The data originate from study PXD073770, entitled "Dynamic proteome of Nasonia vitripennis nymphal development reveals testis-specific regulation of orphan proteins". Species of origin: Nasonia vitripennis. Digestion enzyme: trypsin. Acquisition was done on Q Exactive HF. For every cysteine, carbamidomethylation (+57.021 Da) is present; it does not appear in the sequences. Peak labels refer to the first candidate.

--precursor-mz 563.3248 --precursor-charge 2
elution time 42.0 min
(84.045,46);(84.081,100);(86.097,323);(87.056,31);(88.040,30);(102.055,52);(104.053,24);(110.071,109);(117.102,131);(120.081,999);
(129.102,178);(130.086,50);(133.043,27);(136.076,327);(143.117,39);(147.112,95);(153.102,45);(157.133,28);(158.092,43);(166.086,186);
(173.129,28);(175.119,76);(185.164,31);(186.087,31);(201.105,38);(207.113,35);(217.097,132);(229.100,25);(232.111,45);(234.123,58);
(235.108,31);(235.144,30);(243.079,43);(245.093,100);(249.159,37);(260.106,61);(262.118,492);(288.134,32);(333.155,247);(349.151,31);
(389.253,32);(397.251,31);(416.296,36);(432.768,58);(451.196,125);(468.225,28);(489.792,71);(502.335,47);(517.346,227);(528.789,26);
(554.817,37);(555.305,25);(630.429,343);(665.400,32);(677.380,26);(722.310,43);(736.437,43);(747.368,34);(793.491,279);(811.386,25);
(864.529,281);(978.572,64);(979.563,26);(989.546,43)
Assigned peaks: immonium K-NH3 = 84.081; immonium L/I = 86.097; immonium N = 87.056; immonium F = 120.081; y1-H2O+ = 129.102; y1-NH3+ = 130.086; immonium Y = 136.076; y1+ = 147.112; int. NA-CO = 158.092; int. NA = 186.087; int. AY-CO = 207.113; a2+ = 234.123; int. AY = 235.108; b2-NH3+ = 245.093; b2+ = 262.118; b3+ = 333.155; int. NAY = 349.151; y6++ = 397.251; y3+ = 416.296; y7++ = 432.768; y8++ = 489.792; y4+ = 517.346; y5+ = 630.429; y6+ = 793.491; y7+ = 864.529; y8+ = 978.572
Candidate sequences:
1. FNAYITLRK: confident, 99%
Theoretical neutral mass: 1124.6342 Da
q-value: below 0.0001
Protein: 60S ribosomal protein L13 (100116342, K7IV97)
Position in protein: 176-184
Protein's organism: Nasonia vitripennis
Residues the ladder does not order: L7-R8